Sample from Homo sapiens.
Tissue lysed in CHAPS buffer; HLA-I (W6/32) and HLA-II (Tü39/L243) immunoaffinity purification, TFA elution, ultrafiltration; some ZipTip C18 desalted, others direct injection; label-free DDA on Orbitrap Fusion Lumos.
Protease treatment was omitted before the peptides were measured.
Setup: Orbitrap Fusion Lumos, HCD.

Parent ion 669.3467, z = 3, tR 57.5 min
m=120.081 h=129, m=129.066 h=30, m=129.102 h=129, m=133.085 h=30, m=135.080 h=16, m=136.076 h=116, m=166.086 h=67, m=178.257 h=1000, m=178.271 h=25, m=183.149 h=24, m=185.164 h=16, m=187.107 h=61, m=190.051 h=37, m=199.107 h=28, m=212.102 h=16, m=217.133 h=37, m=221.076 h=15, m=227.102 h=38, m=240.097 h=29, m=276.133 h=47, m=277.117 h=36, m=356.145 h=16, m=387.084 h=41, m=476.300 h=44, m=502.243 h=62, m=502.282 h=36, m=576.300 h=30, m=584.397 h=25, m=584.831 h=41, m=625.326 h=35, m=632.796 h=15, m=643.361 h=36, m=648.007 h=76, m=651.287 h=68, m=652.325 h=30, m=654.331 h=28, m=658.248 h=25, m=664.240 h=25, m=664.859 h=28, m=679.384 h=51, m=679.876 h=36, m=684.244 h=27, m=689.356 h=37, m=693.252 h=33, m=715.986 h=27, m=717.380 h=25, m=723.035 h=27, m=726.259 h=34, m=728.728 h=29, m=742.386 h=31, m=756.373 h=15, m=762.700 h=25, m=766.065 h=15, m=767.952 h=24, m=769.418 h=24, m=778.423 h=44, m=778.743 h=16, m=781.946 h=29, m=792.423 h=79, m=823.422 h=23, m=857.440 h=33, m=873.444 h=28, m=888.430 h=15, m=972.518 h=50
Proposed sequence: SPGEKVFQVKVSAPEEQF
Est. probability: 0.90
Formula: C91H140N22O29 | Precursor error: +1.3 ppm | Explained intensity: 15% | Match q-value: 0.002 | Protein's organism: Homo sapiens | Observed mass: 2005.018 Da | Order not fixed by the main ion series: S1-Q8, K10-A13, P14-E15, E16-Q17
What each peak is:
120.08: imm. F
166.09: y1
276.13: y2-H2O
277.12: y2-NH3
679.38: b13++
792.42: b15++
873.44: b8
972.52: b9